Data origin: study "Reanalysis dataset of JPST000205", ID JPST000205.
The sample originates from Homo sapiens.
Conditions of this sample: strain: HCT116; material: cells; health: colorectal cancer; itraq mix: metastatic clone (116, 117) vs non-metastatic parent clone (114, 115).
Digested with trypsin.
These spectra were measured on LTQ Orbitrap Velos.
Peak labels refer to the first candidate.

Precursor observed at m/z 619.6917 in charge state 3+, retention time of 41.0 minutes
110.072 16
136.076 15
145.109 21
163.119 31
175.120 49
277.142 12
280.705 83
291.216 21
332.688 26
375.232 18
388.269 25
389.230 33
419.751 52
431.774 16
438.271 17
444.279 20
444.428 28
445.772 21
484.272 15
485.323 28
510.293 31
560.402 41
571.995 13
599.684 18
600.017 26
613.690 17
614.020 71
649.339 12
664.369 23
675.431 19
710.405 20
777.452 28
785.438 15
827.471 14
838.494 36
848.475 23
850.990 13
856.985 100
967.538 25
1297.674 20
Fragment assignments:
ion	m/z
Imm-H	110.072
Imm-Y	136.076
cleaved tag	145.109
y1	175.120
y3²⁺	280.705
b4²⁺	332.688
b5²⁺	389.230
y5²⁺	419.751
b2	438.271
b6²⁺	445.772
y6²⁺	484.272
b7²⁺	510.293
y3	560.402
precursor-H2O³⁺	613.690
precursor-NH3³⁺	614.020
b9²⁺	649.339
b4	664.369
y4	675.431
y10²⁺	710.405
b5	777.452
b10²⁺	785.438
y5	838.494
y6	967.538
b9	1297.674
Candidate sequences:
1. [+144.1021]-HRPELIEYDK[+144.1021]LR (prob. 99%)
From protein: Alpha-actinin-4 (ACTN4, O43707) | Position in protein: 205-216 | Organism: Homo sapiens | Measured neutral mass: 1856.053 Da